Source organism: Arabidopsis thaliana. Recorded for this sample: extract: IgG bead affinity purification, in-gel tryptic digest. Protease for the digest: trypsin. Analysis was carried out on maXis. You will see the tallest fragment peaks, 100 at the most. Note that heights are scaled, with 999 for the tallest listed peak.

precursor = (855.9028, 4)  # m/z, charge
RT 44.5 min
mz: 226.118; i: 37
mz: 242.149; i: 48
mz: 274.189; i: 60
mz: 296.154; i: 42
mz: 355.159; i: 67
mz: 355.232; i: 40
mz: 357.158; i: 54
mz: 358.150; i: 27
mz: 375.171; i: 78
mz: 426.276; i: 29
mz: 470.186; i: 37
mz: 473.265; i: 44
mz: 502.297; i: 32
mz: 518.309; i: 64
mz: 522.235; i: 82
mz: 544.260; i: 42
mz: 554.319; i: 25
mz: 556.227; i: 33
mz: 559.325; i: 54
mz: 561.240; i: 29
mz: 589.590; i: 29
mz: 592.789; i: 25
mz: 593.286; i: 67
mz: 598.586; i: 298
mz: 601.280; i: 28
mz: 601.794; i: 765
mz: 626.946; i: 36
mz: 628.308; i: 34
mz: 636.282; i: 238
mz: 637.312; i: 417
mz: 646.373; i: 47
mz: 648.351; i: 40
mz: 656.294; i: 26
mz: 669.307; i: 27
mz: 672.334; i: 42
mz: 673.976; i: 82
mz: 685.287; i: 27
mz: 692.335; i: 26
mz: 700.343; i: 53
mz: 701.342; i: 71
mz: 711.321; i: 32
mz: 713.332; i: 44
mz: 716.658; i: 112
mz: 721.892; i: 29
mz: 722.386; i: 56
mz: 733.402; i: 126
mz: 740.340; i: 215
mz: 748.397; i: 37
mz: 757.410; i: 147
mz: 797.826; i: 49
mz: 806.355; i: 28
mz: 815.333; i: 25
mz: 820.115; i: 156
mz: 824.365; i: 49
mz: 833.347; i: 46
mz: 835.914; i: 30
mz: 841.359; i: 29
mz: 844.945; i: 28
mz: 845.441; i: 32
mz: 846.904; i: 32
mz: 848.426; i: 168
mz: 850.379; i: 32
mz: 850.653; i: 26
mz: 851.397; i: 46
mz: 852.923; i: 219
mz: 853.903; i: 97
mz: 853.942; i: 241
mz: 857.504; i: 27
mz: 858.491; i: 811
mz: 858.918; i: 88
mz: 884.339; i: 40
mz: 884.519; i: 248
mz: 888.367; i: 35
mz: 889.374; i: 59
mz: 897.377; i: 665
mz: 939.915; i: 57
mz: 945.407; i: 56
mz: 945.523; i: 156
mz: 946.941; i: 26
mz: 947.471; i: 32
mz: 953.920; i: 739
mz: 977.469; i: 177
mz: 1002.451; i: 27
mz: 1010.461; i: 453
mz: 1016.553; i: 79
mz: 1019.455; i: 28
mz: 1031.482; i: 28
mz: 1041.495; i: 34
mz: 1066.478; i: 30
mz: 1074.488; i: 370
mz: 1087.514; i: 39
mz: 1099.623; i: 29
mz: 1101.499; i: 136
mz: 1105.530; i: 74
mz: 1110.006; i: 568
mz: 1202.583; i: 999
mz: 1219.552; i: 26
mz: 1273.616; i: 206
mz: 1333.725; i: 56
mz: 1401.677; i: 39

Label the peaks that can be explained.
226.12: internal QP, 242.15: internal QL, 274.19: y2+, 355.16: internal QPE, 355.23: internal QLL, 358.15: internal GYH, 470.19: internal PQED, 518.31: y4+, 544.26: y9-H2O++, 592.79: y10-H2O++, 593.29: y10-NH3++, 598.59: b15+++, 601.79: y10++, 628.31: y11-H2O++, 636.28: b16+++, 637.31: y11++, 646.37: y5+, 673.98: b17+++, 692.34: y12-H2O++, 701.34: y12++, 716.66: b18+++, 733.40: y6+, 740.34: b19+++, 797.83: b13++, 833.35: b14++, 848.43: y7+, 851.40: prec-H2O++++, 884.34: b7+, 888.37: b15-H2O++, 897.38: b15++, 945.41: b16-NH3++, 953.92: b16++, 977.47: y8+, 1010.46: b17++, 1074.49: b18++, 1087.51: y9-H2O+, 1101.50: b19-NH3++, 1105.53: y9+, 1110.01: b19++, 1202.58: y10+, 1273.62: y11+, 1401.68: y12+

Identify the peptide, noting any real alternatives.
NM[Oxidation]GYHHQPEHEAFAQLLQAPQEDSQMLVR
Match confidence: 0.98
Competing matches: -

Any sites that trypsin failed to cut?
Count: 0.